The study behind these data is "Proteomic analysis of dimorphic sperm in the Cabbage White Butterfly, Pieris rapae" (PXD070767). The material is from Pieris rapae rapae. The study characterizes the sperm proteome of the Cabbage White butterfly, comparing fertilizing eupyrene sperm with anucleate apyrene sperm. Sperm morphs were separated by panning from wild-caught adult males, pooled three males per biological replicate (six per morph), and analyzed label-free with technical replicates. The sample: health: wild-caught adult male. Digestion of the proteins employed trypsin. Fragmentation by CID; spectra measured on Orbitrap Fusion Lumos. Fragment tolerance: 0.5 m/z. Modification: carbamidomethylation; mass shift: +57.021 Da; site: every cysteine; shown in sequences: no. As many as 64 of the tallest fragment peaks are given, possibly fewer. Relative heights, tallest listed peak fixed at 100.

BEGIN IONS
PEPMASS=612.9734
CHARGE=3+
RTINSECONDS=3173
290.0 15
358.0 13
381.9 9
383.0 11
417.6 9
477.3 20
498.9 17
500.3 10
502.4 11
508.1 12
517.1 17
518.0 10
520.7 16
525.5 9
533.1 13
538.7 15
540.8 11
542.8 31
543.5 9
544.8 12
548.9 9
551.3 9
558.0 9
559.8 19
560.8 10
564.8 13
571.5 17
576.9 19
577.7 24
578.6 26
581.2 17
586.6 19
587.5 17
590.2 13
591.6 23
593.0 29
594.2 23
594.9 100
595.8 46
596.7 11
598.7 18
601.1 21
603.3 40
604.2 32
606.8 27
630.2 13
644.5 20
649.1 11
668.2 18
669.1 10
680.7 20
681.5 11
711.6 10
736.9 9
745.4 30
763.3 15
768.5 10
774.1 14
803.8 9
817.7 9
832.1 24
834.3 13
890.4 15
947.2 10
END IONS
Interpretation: [Gln->pyro-Glu]-QVHETALQLASEKEDR
Conf.: 0.99
Calculated monoisotopic mass: 1835.9014 Da; Precursor mass error: -1.6 ppm; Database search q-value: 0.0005; Measured neutral mass: 1835.898 Da; Order not fixed by the main ion series: Q1-E4, T5-A6, S11-D15
Interpreted peaks:
  594.9 y10++
  832.1 b15++
  477.3 b4
  763.3 y6
  890.4 b8
  834.3 y7
  502.4 b9++
  381.9 b7++